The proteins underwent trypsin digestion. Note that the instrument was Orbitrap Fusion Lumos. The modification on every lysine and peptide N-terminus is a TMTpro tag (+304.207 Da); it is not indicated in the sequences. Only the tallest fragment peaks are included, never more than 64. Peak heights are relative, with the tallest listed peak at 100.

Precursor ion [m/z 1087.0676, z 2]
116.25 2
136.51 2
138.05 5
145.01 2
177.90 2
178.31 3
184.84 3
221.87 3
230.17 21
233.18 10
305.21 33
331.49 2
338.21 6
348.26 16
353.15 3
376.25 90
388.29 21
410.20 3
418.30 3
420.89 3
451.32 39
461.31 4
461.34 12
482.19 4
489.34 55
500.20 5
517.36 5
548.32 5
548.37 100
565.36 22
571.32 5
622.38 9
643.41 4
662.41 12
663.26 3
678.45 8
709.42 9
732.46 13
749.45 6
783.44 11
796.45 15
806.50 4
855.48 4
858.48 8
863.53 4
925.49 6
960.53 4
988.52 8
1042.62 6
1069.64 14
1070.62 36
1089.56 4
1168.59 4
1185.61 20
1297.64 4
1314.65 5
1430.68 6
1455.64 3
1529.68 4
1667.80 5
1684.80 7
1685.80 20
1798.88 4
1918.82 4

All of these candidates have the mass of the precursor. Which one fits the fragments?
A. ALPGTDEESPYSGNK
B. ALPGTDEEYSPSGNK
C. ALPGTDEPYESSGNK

Answer: C (ALPGTDEPYESSGNK). Matched b and y ions by option: 11 for A, 11 for B and 13 for C.

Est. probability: 0.99
Interpreted peaks: 305.21 -> cleaved tag | 348.26 -> a1 | 376.25 -> b1 | 451.32 -> y1 | 461.34 -> a2 | 489.34 -> b2 | 500.20 -> int(PGTDE) | 565.36 -> y2 | 622.38 -> y3 | 643.41 -> b4 | 709.42 -> y4 | 796.45 -> y5 | 925.49 -> y6 | 960.53 -> a7 | 988.52 -> b7 | 1168.59 -> y8-NH3 | 1185.61 -> y8 | 1314.65 -> y9 | 1684.80 -> y13